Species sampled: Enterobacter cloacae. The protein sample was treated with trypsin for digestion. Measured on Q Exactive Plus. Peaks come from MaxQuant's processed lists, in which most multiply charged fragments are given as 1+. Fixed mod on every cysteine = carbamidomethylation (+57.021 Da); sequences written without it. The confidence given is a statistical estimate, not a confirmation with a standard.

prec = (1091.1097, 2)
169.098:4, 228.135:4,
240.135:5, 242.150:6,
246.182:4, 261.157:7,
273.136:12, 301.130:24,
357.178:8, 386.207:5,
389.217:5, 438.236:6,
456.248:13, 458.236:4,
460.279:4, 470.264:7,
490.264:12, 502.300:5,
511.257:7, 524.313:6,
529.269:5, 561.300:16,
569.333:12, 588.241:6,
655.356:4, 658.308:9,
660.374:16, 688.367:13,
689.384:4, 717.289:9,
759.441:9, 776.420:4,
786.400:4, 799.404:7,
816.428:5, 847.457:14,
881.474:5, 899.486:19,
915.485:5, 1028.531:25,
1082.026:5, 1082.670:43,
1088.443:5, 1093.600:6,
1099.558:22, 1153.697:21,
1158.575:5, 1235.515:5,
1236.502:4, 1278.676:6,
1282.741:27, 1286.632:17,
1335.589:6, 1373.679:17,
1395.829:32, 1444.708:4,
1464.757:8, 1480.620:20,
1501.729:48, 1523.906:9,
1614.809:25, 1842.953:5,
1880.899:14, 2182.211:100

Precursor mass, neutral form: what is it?
A neutral mass of 2180.205 Da follows from (m/z − 1.00728) × 2.

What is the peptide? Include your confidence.
GAVETAEKLEAPLIVVATQGGK (confidence 0.99)

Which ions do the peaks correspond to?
{"y11": 1082.67, "y14": 1395.83, "y13": 1282.74, "b10": 1028.53, "b11": 1099.56, "y12": 1153.70, "b9": 899.49, "y6": 561.30, "y7": 660.37, "y5": 490.26, "b7": 658.31, "y8": 759.44, "b4": 357.18, "b6-H2O": 511.26, "y3": 261.16, "b6": 529.27, "y4": 389.22, "b9-H2O": 881.47, "b13++": 655.36, "b8": 786.40, "b3": 228.14}